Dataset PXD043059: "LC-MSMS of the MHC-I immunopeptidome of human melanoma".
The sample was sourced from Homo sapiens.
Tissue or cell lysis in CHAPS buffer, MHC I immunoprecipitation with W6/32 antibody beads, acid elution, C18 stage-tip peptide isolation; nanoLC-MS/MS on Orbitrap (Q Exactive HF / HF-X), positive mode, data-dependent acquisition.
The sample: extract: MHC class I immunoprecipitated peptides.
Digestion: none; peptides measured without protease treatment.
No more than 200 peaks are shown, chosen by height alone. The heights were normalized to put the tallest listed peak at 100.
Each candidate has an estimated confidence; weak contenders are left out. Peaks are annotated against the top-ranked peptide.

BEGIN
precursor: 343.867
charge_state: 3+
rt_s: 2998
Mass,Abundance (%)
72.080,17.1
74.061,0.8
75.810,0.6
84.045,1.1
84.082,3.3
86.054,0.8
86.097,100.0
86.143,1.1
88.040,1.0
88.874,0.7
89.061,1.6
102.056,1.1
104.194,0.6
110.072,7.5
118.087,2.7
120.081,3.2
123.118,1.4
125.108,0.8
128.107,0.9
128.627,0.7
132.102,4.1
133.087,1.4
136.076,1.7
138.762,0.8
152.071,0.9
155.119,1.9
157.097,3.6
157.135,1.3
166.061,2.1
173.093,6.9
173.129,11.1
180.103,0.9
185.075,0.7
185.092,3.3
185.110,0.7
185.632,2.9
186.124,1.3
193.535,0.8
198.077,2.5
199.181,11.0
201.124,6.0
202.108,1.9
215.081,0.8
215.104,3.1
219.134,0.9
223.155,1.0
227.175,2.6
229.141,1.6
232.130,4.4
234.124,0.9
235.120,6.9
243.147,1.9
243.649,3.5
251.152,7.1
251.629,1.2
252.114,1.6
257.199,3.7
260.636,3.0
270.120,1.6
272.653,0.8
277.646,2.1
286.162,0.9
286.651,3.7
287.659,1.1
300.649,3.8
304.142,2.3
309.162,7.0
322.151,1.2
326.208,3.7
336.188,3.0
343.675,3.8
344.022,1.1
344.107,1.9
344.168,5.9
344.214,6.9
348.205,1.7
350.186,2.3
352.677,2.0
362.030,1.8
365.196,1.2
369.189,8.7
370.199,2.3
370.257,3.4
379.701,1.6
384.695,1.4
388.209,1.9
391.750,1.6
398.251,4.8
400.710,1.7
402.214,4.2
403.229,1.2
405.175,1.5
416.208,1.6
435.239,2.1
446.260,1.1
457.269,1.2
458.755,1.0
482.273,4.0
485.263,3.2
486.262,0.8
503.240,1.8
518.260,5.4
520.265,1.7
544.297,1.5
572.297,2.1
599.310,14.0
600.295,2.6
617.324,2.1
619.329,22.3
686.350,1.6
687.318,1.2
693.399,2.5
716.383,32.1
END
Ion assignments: immonium V = 72.080 | immonium L/I = 86.097 | immonium H = 110.072 | y(1) = 118.087 | SP-CO internal = 157.097 | LS-CO internal = 173.129 | SP internal = 185.092 | a(2) = 199.181 | LS internal = 201.124 | y(2)-NH3 = 215.104 | HL-CO internal = 223.155 | b(2) = 227.175 | y(2) = 232.130 | PH internal = 235.120 | HL internal = 251.152 | SPH-H2O internal = 304.142 | SPH internal = 322.151 | PHL internal = 348.205 | y(6)-NH3 2+ = 350.186 | LHN internal = 365.196 | y(3) = 369.189 | HLH internal = 388.209 | y(7) 2+ = 402.214 | LSPH internal = 435.239 | y(8) 2+ = 458.755 | y(4) = 482.273 | PHLH internal = 485.263 | PHLH internal 13C = 486.262 | y(5) = 619.329 | y(6) = 716.383
First choice: LLSPHLHNV, firm, 99%
Explained intensity: 60%
Source protein: Out at first protein homolog (OAF, Q86UD1)
Location: 153-161
Organism: Homo sapiens
Neutral mass: 1028.579 Da
Residues whose order the peaks leave open: none